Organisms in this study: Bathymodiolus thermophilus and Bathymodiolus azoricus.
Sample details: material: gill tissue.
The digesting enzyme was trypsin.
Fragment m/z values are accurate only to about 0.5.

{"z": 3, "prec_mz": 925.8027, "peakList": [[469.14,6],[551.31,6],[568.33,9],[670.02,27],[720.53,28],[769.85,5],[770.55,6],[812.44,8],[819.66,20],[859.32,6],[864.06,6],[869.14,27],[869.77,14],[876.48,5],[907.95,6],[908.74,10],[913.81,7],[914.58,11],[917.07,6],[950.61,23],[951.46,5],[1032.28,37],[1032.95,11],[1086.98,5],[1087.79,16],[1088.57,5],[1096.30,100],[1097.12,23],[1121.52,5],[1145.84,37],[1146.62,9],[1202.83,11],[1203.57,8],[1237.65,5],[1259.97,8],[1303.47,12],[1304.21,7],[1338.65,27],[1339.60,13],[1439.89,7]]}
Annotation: b5-NH3 at 469.14, b6-NH3 at 568.33, y13(2+) at 670.02, y14(2+) at 720.53, y15(2+) at 769.85, y8 at 812.44, y16(2+) at 819.66, b8-NH3 at 859.32, y17(2+) at 869.14, b8 at 876.48, y18(2+) at 950.61, y19(2+) at 1032.28, y20-H2O(2+) at 1086.98, y20(2+) at 1096.30, b10-NH3 at 1121.52, y21(2+) at 1145.84, y22(2+) at 1202.83, b11 at 1237.65, y23(2+) at 1259.97, y24(2+) at 1303.47, y13 at 1338.65, y13 isotope at 1339.60, y14 at 1439.89
Best hit: GLSNNVQYYVVVTPVDSQGVEGHVSK
Probability correct: 99%
Runners-up: none
Explained intensity: 73%
Backbone bonds with an ion: 13 of 25
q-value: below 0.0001